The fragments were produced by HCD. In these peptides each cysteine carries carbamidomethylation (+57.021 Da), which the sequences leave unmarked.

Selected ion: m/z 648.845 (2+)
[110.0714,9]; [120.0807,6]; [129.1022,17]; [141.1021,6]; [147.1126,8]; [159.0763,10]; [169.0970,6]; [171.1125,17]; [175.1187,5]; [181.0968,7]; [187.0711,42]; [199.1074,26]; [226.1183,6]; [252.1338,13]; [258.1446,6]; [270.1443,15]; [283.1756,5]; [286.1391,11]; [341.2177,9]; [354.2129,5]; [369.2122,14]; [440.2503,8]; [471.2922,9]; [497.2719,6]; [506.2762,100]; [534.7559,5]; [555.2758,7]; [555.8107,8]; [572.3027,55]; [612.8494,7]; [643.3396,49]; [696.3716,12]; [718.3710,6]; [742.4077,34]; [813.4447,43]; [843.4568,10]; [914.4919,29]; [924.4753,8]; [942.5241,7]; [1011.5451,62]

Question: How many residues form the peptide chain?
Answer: Residue count: 13.

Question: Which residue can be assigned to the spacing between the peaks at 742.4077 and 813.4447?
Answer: The residue mass of alanine (A) is 71.0371, which matches the gap of 71.0370.

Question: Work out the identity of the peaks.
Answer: 506.2762 -> y10++, 1011.5451 -> y10, 572.3027 -> y5, 643.3396 -> y6, 813.4447 -> y8, 187.0711 -> b2, 742.4077 -> y7, 914.4919 -> y9, 199.1074 -> internal PT, 171.1125 -> internal AV, 129.1022 -> y1-H2O, 270.1443 -> internal PTA, 369.2122 -> internal VPTA, 252.1338 -> internal PTA-H2O, 286.1391 -> b3, 159.0763 -> a2, 147.1126 -> y1, 555.8107 -> y11++, 440.2503 -> internal PTAVA, 555.2758 -> b6, 181.0968 -> internal PT-H2O, 258.1446 -> a3, 141.1021 -> internal AP-CO, 497.2719 -> y10-H2O++, 169.0970 -> internal AP

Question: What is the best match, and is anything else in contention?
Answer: GEVPTAVAPAQEK (secure, 99%)

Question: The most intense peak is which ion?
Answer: The ion y10++ gives the peak at m/z 506.2762; it corresponds to the last 10 residues (PTAVAPAQEK), charge 2+.

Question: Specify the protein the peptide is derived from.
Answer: Treacle protein (TCOF1, Q13428), residues 558 to 570.